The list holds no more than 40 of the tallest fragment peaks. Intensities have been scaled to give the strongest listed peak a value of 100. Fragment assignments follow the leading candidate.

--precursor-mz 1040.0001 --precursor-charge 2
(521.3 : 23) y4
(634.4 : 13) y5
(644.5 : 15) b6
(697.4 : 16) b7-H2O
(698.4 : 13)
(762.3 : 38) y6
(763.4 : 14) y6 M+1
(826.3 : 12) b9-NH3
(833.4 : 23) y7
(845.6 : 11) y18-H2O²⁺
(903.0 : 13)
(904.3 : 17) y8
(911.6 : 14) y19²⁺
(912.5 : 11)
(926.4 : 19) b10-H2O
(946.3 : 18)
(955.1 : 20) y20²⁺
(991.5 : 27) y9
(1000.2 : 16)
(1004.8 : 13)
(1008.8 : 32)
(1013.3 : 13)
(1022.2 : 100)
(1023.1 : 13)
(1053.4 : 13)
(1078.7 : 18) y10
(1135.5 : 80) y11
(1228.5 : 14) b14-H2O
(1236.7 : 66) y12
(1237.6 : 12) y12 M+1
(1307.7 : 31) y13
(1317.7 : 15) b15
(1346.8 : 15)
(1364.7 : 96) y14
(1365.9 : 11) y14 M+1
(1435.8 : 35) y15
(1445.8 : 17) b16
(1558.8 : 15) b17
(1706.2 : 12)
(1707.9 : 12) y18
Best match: (+57.02)-LSNGNTAGATGSSAAQIM(+15.99)AQR
Match probability: 70%

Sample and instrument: In terms of species, the sample is from Staphylococcus aureus subsp. aureus str. Newman. Experimental condition: strain: Newman; material: cells; medium: chemically defined medium without methionine; treatment: methionine addition after methionine deprivation; dose: 10 mM methionine; time: 60 min after methionine addition; method: Orbitrap Elite, label-free. Proteolysis was carried out with trypsin. Fragmented using CID. Fragments were measured at unit resolution, so match them within 0.5 m/z.